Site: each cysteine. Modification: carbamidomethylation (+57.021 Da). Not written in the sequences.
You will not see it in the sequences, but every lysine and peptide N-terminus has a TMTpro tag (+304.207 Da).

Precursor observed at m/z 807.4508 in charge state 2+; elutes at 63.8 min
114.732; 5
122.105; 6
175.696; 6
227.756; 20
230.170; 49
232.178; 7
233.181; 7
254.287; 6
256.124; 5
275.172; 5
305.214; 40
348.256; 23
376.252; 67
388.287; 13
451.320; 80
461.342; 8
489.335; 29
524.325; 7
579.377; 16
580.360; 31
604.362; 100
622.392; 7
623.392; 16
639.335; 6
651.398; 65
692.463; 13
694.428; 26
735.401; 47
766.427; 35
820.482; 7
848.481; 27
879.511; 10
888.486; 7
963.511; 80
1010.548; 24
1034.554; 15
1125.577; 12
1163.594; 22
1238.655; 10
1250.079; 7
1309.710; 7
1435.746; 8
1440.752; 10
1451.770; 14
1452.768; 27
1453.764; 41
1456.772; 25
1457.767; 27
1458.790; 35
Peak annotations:
mz,ion
451.320,y1
580.360,y2
651.398,y3
766.427,y4
879.511,y5
1010.548,y6
1125.577,y7
1238.655,y8
376.252,b1
489.335,b2
604.362,b3
735.401,b4
848.481,b5
963.511,b6
1034.554,b7
1163.594,b8
348.256,a1
461.342,a2
305.214,intact tag
Best hit: ALDMLDAEK
Certainty: probable
Mods: only the fixed ones; Molecular formula: C58[13C]14H122N12[15N]4O22S; Calculated monoisotopic mass: 1612.8991 Da; Precursor error: -7.5 ppm; Matched intensity: 62%; Cleavages seen: 8 of 8; Species: Homo sapiens

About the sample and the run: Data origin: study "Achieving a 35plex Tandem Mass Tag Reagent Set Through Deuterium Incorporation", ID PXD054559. Sample origin: Homo sapiens. The proteins underwent trypsin digestion. The technique used to fragment the peptides was HCD.